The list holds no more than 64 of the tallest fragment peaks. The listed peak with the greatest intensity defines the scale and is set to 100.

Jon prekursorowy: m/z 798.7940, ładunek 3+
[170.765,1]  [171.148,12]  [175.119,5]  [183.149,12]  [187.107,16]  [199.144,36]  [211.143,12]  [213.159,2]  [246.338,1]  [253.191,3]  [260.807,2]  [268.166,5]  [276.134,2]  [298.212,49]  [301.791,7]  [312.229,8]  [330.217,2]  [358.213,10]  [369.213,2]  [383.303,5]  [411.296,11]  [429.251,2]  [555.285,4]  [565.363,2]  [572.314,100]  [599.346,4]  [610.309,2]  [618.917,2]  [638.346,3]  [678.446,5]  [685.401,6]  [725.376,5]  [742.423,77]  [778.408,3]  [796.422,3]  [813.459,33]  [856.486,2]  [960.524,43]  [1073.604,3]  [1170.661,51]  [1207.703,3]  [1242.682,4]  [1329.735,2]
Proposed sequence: VVVLPGITSSLSAPLFAGIPATQR (prob. 0.99)
Modifications: none; Chemical formula: C110H184N28O31; Share of listed intensity explained: 89%; Bonds covered: 13 of 23; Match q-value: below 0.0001; Protein: Uncharacterized protein (SMACR_01291, A0A8S8ZZR1); Protein positions: 434-457; Order taken from the database: P5-G6, T8-A13, P20-Q23
Peak labels:
* 171.148 = a2
* 175.119 = y1
* 183.149 = int LP-CO
* 199.144 = b2
* 211.143 = int LP
* 213.159 = int VL
* 268.166 = int LPG
* 276.134 = int FAG
* 298.212 = b3
* 312.229 = int VVL
* 358.213 = int PLF
* 369.213 = int PGIT
* 383.303 = a4
* 411.296 = b4
* 429.251 = int APLF
* 555.285 = y5-NH3
* 565.363 = b6
* 572.314 = y5
* 678.446 = b7
* 685.401 = y6
* 742.423 = y7
* 796.422 = y8-NH3
* 813.459 = y8
* 960.524 = y9
* 1073.604 = y10
* 1170.661 = y11

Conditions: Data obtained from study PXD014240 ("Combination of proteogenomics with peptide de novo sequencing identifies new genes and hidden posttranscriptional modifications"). Derived from Sordaria macrospora. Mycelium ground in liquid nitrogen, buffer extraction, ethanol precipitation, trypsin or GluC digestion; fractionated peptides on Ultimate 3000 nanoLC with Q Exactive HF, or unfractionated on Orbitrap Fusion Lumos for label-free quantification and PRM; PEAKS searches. Sample conditions: strain: R19027 (wild type); genotype: wild type; genome: PRJNA391581; material: mycelium; time: 7 days; medium: BMM liquid medium; method: trypsin digestion, pH 8. Digest: trypsin.